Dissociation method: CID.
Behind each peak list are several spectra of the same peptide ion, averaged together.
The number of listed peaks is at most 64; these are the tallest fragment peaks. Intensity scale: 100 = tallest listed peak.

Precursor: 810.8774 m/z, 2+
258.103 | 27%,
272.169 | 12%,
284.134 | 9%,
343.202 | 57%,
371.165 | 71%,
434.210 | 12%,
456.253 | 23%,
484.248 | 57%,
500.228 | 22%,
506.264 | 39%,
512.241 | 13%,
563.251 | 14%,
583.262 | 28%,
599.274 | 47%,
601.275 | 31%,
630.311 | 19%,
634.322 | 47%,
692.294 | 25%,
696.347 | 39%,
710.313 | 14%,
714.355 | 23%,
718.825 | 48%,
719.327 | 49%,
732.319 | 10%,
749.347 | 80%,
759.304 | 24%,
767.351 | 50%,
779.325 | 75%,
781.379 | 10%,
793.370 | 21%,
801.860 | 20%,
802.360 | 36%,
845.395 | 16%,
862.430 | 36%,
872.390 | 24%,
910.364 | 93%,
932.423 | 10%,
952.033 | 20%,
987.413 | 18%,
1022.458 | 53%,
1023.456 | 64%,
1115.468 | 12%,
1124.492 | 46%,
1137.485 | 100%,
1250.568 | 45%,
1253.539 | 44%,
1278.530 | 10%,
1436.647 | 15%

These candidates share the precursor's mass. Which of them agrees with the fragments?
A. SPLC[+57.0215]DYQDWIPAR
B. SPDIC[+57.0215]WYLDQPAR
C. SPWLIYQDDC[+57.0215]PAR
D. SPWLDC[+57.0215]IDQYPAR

D, that is, SPWLDC[+57.0215]IDQYPAR.

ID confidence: 0.99
Peaks accounted for: y3 343.202, y4 506.264, y5 634.322, y6 749.347, y7 862.430, y8 1022.458, y9 1137.485, y10 1250.568, y11 1436.647, y11(2+) 718.825, y12(2+) 767.351, b3 371.165, b4 484.248, b5 599.274, b6 759.304, b7 872.390, b8 987.413, b9 1115.468, b10 1278.530, y6-NH3 732.319, y11-NH3(2+) 710.313, a4 456.253, prec-H2O(2+) 801.860, prec-NH3(2+) 802.360, int(PW) 284.134, int(PWLD) 512.241, y11(2+) iso1 719.327, y8 iso1 1023.456